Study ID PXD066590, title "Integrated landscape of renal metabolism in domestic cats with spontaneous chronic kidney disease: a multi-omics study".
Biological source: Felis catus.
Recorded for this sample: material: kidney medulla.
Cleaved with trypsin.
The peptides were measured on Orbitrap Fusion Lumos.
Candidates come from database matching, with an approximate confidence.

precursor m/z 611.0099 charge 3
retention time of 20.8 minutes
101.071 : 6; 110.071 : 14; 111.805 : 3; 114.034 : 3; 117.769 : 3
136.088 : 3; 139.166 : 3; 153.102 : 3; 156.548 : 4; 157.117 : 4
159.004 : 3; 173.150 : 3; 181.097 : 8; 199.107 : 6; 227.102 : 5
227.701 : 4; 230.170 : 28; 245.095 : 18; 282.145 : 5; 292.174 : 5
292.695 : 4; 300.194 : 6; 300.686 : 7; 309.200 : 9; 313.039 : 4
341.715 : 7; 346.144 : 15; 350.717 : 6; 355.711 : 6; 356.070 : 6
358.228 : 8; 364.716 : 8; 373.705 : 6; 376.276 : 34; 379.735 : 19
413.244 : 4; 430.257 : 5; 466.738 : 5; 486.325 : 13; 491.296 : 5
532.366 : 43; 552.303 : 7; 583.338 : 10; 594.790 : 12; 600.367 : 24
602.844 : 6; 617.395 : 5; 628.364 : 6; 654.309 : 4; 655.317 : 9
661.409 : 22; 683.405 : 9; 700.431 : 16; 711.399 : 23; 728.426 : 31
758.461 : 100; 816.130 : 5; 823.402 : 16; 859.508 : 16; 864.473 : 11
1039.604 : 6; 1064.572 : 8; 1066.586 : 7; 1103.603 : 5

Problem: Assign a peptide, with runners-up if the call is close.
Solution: QK[TMT6plex]NQPM[Oxidation]TPEGVK[TMT6plex] (prob. 98%)

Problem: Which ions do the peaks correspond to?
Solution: a1 at 101.07 | internal TP-H2O at 181.10 | internal TP at 199.11 | internal PE at 227.10 | intact tag at 230.17 | internal PM[Oxidation] at 245.10 | b3-NH3(2+) at 292.17 | b3(2+) at 300.69 | internal PM[Oxidation]T at 346.14 | b4-H2O(2+) at 355.71 | b4(2+) at 364.72 | y1 at 376.28 | y5(2+) at 379.74 | b5(2+) at 413.24 | y6(2+) at 430.26 | b2 at 486.33 | y3 at 532.37 | y8(2+) at 552.30 | b3-NH3 at 583.34 | b3 at 600.37 | y4 at 661.41 | a4 at 700.43 | b4-NH3 at 711.40 | b4 at 728.43 | y5 at 758.46 | y6 at 859.51 | y8-CH4SO at 1039.60 | y8 at 1103.60